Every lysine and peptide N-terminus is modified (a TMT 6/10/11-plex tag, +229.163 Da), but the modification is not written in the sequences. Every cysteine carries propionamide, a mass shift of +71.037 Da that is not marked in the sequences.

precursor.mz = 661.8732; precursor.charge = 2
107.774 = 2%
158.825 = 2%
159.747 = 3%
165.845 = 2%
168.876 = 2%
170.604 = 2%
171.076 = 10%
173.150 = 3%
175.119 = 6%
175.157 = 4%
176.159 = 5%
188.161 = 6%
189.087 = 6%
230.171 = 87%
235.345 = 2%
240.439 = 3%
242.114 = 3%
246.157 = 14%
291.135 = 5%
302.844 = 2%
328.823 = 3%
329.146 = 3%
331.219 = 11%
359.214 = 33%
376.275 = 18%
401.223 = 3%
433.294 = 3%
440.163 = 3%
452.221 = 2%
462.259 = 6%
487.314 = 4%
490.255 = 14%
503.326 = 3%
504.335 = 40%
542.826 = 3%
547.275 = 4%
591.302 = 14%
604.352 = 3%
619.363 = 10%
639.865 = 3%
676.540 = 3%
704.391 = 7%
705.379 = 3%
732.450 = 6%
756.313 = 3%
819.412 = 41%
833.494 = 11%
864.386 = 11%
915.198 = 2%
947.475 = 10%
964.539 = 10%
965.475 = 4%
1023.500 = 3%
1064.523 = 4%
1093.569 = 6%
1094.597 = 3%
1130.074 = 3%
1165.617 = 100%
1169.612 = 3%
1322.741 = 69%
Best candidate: EMTLDQK - confident
Modified residues: only the fixed ones
Calculated monoisotopic mass: 1321.7317 Da
Precursor error: +0.1 ppm
Bond coverage: 6 of 6
Source protein: Microtubule-associated protein 1A (Map1a, Q9QYR6)
Residues: 1573-1579
Assigned peaks: intact tag 230.171, a1 331.219, b1 359.214, y1 376.275, a2 462.259, y2-NH3 487.314, b2 490.255, y2 504.335, b3 591.302, y3 619.363, b4 704.391, y4 732.450, b5 819.412, y5 833.494, b6 947.475, y6 964.539, precursor 1322.741

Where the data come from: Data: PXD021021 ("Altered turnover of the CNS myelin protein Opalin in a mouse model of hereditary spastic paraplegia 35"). The sample was taken from Mus musculus. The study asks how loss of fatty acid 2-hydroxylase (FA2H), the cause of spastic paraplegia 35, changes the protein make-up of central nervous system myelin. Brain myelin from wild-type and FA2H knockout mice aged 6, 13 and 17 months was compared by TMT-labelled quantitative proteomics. The peptides come from proteins digested with trypsin. MS/MS acquired on LTQ Orbitrap Velos. The software merged each recognised isotope cluster into one peak at charge 1.